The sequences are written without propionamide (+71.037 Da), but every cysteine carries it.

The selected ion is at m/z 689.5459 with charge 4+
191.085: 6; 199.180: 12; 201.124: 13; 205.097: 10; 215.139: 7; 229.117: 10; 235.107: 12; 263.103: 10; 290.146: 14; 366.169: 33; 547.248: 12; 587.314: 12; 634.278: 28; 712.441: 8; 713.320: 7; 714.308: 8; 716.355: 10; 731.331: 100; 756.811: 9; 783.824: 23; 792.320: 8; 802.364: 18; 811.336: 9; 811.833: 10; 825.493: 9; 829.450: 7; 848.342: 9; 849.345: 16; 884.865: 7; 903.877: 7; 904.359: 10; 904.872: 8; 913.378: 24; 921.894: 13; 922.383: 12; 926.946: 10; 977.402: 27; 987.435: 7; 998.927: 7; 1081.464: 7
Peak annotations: 290.146 y_2 | 547.248 y_4 | 634.278 y_5 | 731.331 y_6 | 366.169 y_6^2 | 802.364 y_7 | 987.435 y_9 | 756.811 y_14^2 | 792.320 y_15^2 | 913.378 y_17^2 | 205.097 b_2 | 713.320 y_6-H2O | 714.308 y_6-NH3 | 783.824 y_15-NH3^2 | 848.342 y_16-NH3^2 | 904.872 y_17-NH3^2 | 235.107 int FS | 263.103 int DF
Sequences that fit:
1) FGQDFSTFLEAGVEMAGQAPSQEDR, carrying a calcium ion in place of two protons (+37.947 Da) at an undetermined site [weak, 40%]

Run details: Organism of origin: Homo sapiens. The sample: material: cerebral thrombus; clinical group: acute ischemic stroke with large vessel occlusion; treatment: mechanical thrombectomy; extract: gel portion 130-40 kDa, in-gel tryptic digest. The enzyme used for digestion was trypsin. MS instrument: Q Exactive | fragmentation: HCD.